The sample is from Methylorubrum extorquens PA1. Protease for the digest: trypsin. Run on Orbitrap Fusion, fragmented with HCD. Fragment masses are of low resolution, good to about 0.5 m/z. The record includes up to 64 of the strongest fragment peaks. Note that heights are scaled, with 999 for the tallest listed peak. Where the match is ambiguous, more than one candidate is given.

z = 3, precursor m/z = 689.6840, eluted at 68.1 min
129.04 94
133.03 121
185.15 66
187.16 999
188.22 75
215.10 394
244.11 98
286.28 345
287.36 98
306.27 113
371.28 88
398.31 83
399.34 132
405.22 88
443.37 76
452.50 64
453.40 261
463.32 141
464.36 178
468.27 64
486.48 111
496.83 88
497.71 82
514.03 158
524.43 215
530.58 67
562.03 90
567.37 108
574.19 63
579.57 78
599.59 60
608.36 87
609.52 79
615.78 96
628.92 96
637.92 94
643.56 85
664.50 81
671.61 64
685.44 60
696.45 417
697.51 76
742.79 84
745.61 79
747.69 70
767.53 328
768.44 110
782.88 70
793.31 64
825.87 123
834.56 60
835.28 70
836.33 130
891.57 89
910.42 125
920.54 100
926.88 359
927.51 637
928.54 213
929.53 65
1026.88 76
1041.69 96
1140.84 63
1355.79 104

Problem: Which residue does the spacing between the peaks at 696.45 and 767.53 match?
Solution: The two peaks differ by 71.08; this matches alanine (A), residue mass 71.04.

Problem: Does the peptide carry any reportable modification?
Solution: Yes, it bears carbamidomethylation on C12.

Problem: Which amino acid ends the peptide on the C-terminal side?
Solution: Arginine (R).

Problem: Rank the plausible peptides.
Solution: TIALANKESLVC[+57.0215]AGDAFMR (0.99)

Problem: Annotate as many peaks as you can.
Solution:
306.27  y2 +MR
453.40  y3 +F
524.43  y4 +A
696.45  y6 +GD
767.53  y7 +A
927.51  y8 +C[+57.0215]
464.36  y8++
514.03  y9++ +V
1355.79  y12 +ESL
742.79  y13++ +K
835.28  y15++ +AN
891.57  y16++ +L
926.88  y17++ +A
215.10  b2 +TI
286.28  b3 +A
399.34  b4 +L
1041.69  b10
1140.84  b11 +V
910.42  y8-NH3
452.50  b5-H2O
567.37  b6-NH3
187.16  a2
697.51  y6 M+1
768.44  y7 M+1

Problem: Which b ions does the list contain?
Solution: b2, b3, b4, b10 and b11.

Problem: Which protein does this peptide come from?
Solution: 1-deoxy-D-xylulose 5-phosphate reductoisomerase (dxr, A0A2N9ASX5), residues 117 to 135 (shared; other genes: 1).

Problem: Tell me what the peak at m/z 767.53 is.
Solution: Assignment for m/z 767.53: y7, i.e. the last 7 residues (AGDAFMR), charge 1+.

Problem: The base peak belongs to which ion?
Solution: m/z: 187.16 | Ion: a2 | Description: the first 2 residues (TI), charge 1+, minus CO